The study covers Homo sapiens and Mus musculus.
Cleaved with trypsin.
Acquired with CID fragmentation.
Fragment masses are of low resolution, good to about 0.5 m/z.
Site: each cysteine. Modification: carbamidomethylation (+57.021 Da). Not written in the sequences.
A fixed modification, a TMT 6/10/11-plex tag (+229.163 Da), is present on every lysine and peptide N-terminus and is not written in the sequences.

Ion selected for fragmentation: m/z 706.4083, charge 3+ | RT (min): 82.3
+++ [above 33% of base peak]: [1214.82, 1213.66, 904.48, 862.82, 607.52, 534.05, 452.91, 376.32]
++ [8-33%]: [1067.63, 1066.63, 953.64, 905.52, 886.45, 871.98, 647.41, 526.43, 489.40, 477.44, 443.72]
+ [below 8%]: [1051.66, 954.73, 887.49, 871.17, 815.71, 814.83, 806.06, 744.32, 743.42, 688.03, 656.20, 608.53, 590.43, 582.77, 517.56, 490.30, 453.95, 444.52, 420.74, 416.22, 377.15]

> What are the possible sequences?
PSSELPLLFPCGTIK
Probability: 99%

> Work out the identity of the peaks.
- 376.32: y(1)
- 377.15: y(1) 13C
- 452.91: y(6)++
- 477.44: b(7)++
- 489.40: y(2)
- 490.30: y(2) 13C
- 526.43: y(7)++
- 534.05: b(8)++
- 582.77: y(8)++
- 590.43: y(3)
- 607.52: b(9)++
- 647.41: y(4)
- 688.03: y(10)++
- 743.42: b(5)
- 744.32: b(5) 13C
- 806.06: b(13)-H2O++
- 862.82: b(14)-H2O++
- 886.45: y(6)-H2O
- 904.48: y(6)
- 905.52: y(6) 13C
- 953.64: b(7)
- 954.73: b(7) 13C
- 1051.66: y(7)
- 1066.63: b(8)
- 1067.63: b(8) 13C
- 1213.66: b(9)

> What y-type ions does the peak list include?
y1, y2, y3, y4, y6, y7, y8 and y10.

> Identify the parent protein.
Uroporphyrinogen-III synthase (Uros, P51163, Mus musculus), residues 133 to 147.

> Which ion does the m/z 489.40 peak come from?
The peak at m/z 489.40 is the ion y(2), which here means the last 2 residues (IK), charge 1+.